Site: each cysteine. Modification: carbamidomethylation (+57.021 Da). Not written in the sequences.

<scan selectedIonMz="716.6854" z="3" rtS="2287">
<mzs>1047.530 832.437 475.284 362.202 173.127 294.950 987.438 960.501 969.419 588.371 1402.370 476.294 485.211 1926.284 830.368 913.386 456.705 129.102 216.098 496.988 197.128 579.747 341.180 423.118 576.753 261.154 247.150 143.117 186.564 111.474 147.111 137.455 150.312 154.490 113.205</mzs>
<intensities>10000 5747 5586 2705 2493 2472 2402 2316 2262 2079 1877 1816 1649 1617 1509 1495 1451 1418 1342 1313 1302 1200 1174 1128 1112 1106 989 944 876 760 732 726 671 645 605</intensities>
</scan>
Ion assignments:
147.111,y(1)
261.154,y(2)
362.202,y(3)
475.284,y(4)
588.371,y(5)
832.437,y(7)
960.501,y(8)
1047.530,y(9)
987.438,b(9)
129.102,y(1)-18
913.386,b(8)-17
969.419,b(9)-18
216.098,int(NT)
Interpretation: QLSEEQNTGISQDEILTNK via the M+1 peak
Match probability: 90%
Alternatives: none in contention
Monoisotopic mass: 2146.0390 Da | Explained intensity: 58% | Order taken from the database: Q1-G9, D13-E14

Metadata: The sample derives from Homo sapiens. Proteins were digested with trypsin. Fragmentation = HCD.